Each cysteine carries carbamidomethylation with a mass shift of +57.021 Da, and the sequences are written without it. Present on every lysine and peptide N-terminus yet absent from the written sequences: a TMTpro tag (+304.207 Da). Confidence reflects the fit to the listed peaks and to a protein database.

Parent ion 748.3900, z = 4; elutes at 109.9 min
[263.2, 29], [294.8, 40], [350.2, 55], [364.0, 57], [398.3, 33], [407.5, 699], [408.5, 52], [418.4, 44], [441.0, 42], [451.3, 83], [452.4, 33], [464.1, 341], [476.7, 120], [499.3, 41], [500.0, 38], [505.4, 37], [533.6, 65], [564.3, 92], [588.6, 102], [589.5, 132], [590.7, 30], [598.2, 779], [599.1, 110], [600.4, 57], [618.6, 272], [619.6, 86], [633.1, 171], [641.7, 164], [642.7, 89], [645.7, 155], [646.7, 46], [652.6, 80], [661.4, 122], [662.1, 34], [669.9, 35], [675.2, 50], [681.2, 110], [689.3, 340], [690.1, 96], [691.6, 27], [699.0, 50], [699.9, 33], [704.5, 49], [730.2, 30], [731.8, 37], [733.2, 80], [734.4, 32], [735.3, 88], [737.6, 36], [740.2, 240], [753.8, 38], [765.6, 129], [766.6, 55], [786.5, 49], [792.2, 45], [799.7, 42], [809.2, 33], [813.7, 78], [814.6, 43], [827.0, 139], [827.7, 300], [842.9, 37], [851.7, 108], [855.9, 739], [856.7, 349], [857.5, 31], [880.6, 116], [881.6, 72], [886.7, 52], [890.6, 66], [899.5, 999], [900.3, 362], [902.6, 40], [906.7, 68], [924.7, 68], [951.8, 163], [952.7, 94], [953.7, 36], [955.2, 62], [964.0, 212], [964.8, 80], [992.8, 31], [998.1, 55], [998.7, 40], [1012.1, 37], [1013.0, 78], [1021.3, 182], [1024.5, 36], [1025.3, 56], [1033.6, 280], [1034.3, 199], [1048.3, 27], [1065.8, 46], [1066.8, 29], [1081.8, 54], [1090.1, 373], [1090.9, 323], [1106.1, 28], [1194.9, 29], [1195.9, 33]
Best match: LSIFDANESGFESYEALPQHK - near certain, 99%
Mods: only the fixed ones
Molecular formula: C123[13C]14H206N28[15N]4O42
Precursor mass error: -0.3 ppm
Bond coverage: 16 of 20
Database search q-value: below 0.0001
Neutral mass: 2989.531 Da
Stretches of unproven order: F11-S13, E15-A16, P18-Q19
Fragment matches: 451.3 -> y1+ +K | 588.6 -> y2+ +H | 813.7 -> y4+ +PQ | 407.5 -> y4++ | 464.1 -> y5++ +L | 564.3 -> y7++ +EA | 645.7 -> y8++ +Y | 827.0 -> y11++ +FES | 855.9 -> y12++ +G | 899.5 -> y13++ +S | 418.4 -> b1+ +L | 505.4 -> b2+ +S | 618.6 -> b3+ +I | 765.6 -> b4+ +F | 880.6 -> b5+ +D | 951.8 -> b6+ +A | 476.7 -> b6++ | 1065.8 -> b7+ +N | 1194.9 -> b8+ +E | 598.2 -> b8++ | 641.7 -> b9++ +S | 851.7 -> b13++ | 452.4 -> y1+ isotope | 619.6 -> b3+ isotope | 766.6 -> b4+ isotope | 814.6 -> y4+ isotope | 881.6 -> b5+ isotope | 952.7 -> b6+ isotope | 1066.8 -> b7+ isotope

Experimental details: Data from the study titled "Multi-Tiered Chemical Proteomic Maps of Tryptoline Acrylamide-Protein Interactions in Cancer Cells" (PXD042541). Organism(s): Homo sapiens. Sample details: strain: Ramos; material: cells. Protease used: trypsin. The fragmentation method was CID. The fragment scans are low resolution (about ±0.5 m/z).